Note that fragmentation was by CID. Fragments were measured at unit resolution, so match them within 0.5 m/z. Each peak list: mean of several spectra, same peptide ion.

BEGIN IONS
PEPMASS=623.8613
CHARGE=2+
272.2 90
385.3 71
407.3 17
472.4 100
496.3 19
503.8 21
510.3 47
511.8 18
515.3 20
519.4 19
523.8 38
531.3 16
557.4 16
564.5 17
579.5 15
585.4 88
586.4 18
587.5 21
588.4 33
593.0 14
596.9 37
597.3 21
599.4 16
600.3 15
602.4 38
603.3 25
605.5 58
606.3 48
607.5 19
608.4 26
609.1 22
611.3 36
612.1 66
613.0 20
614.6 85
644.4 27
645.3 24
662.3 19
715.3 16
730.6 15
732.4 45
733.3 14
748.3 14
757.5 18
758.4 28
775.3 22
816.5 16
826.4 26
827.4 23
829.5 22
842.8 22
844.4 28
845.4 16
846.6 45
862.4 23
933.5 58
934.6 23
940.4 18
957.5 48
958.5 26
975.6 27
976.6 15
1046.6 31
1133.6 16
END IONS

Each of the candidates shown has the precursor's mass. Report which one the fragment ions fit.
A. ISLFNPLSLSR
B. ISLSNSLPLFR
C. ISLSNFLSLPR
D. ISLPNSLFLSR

The answer is C.

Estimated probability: 0.99
Fragment ions: 272.2 is y2 | 385.3 is y3 | 472.4 is y4 | 515.3 is b5 | 523.8 is y9^2 | 585.4 is y5 | 586.4 is y5 M+1 | 614.6 is prec-18^2 | 644.4 is b6-18 | 662.3 is b6 | 732.4 is y6 | 733.3 is y6 M+1 | 757.5 is b7-18 | 758.4 is b7-17 | 829.5 is y7-17 | 844.4 is b8-18 | 845.4 is b8-18 M+1 | 846.6 is y7 | 862.4 is b8 | 933.5 is y8 | 934.6 is y8 M+1 | 975.6 is b9 | 976.6 is b9 M+1 | 1046.6 is y9 | 1133.6 is y10